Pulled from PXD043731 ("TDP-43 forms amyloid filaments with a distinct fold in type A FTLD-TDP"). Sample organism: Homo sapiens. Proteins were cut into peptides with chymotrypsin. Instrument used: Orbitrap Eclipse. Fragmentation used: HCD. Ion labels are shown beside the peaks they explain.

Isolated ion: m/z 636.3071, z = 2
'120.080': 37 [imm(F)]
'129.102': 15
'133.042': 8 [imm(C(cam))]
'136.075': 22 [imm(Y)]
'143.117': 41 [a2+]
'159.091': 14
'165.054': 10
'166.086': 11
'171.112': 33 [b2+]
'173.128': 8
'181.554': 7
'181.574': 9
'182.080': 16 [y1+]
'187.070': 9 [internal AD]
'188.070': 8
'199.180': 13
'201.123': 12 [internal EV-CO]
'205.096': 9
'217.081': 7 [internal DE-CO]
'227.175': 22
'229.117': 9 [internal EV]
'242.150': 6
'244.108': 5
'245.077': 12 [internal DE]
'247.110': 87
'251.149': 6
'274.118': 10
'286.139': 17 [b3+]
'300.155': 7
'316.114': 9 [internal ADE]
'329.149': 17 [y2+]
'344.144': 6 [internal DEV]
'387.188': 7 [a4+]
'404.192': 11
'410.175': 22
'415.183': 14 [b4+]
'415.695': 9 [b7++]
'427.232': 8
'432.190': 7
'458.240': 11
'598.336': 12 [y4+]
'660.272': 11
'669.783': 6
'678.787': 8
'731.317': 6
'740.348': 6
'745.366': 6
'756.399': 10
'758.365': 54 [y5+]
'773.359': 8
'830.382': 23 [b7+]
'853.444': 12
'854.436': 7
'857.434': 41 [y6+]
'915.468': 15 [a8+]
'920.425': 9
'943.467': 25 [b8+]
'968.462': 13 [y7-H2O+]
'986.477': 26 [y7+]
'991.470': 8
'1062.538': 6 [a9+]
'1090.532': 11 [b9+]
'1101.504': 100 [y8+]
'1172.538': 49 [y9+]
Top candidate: VADEVC(cam)RIFY
Confidence: 99%
Calculated monoisotopic mass: 1270.6016 Da; Mass error: -1.5 ppm; Organism: Homo sapiens; Termini: one end was not made by the enzyme; Residues the ladder does not order: none